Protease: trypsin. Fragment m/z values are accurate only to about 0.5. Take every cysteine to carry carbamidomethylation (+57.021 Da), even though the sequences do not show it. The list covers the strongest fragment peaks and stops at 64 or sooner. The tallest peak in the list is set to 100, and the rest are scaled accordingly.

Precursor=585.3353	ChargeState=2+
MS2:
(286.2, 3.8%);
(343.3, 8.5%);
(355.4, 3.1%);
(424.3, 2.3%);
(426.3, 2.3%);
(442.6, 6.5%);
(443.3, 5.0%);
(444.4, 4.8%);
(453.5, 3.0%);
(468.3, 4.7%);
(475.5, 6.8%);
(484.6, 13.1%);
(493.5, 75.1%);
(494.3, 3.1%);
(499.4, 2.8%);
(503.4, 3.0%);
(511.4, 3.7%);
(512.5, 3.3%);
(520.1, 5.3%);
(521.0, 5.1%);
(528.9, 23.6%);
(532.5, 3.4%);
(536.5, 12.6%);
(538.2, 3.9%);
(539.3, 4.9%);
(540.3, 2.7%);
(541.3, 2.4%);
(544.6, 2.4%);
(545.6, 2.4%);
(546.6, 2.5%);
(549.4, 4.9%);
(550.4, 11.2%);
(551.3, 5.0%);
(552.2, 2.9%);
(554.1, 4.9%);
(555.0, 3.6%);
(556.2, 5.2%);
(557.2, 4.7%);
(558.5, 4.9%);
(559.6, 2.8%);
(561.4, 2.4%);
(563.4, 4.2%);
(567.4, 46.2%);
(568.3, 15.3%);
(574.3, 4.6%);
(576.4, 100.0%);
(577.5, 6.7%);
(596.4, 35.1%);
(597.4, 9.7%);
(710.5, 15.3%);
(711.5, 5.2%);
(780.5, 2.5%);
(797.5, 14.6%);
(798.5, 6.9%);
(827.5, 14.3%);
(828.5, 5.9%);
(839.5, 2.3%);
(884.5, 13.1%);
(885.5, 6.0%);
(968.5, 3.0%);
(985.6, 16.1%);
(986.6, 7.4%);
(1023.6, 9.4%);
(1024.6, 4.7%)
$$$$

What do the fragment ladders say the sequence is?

Charge 2+ and m/z 585.3353 put the neutral mass of the precursor at 1168.656 Da.

The y ladder begins at 19.018 (water plus a proton) and is read from the C-terminus:
y ion 343.3: +324.3 = a gap, left open
y ion 499.4: +156.1 = R
y ion 596.4: +97.0 = P
y ion 710.5: +114.1 = N
y ion 797.5: +87.0 = S
y ion 884.5: +87.0 = S
y ion 985.6: +101.1 = T
Remaining mass between the last y ion and MH+: 184.1 = a mass that would fit A + L/I, or P + S

b ladder, starting at 1.007 for a proton, read from the N-terminus:
b ion 286.2: +285.2 = a mass that would fit E + R, or V + W
b ion 574.3: +288.1 = a mass that would fit C(+57.02) + K/Q
b ion 827.5: +253.2 = a mass that would fit P + R
b ion 1023.6: +196.1 = a mass that would fit P + V
Beyond the last b ion, up to the whole peptide (MH+, less water): 128.1 = K/Q

So far the sequence reads <gap 184.1>TSSNPR<gap 196.1>(K/Q), with masses in place of the unread parts.

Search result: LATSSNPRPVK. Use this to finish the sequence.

- LA: calculated 184.121, observed 184.1
- PV: calculated 196.121, observed 196.1
Peptide mass: 1168.656 Da (calculated).

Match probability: 99%
Fragment annotation:
576.4: parent-H2O++
493.5: y9++
596.4: y5
528.9: y10++
985.6: y9
710.5: y6
797.5: y7
827.5: b8
884.5: y8
484.6: y9-H2O++
597.4: y5 iso1
1023.6: b10
343.3: y3
986.6: y9 iso1
798.5: y7 iso1
885.5: y8 iso1
828.5: b8 iso1
556.2: b6-H2O
711.5: y6 iso1
1024.6: b10 iso1
574.3: b6
286.2: b3
968.5: y9-NH3
499.4: y4
780.5: y7-NH3